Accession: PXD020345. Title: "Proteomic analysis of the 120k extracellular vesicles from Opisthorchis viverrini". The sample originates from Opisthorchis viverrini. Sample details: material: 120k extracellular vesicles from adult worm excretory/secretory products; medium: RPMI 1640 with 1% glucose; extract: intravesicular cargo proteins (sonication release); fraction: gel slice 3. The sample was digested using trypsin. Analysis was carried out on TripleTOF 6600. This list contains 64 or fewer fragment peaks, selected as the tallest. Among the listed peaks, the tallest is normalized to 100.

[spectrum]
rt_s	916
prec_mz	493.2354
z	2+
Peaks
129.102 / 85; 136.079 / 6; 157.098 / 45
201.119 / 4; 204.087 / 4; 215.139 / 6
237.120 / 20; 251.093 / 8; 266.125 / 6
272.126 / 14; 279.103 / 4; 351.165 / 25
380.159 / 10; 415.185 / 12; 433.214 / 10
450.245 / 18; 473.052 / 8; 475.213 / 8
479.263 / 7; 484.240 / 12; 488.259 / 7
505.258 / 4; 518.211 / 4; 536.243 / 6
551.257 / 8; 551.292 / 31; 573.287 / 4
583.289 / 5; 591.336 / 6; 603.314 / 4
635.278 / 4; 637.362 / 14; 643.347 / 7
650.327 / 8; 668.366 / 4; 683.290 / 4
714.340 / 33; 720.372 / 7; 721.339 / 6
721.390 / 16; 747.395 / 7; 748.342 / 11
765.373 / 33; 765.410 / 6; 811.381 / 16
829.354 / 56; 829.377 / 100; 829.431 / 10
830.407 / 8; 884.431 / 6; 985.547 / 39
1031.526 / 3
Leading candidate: GVDYTVGM[Oxidation]K (0.99)
Modified residues: oxidation on M8
Elemental formula: C42H68N10O15S
Precursor error: -2.4 ppm
Share of listed intensity explained: 57%
Annotated peaks:
mz,ion
829.377,y7+
129.102,a2+
157.098,b2+
714.340,y6+
765.373,y7-CH4SO+
551.292,y5+
351.165,y3+
450.245,y4+
811.381,y7-H2O+
272.126,b3+
484.240,prec-H2O++
415.185,y7++
433.214,y4-NH3+
536.243,b5+
279.103,DY internal
518.211,b5-H2O+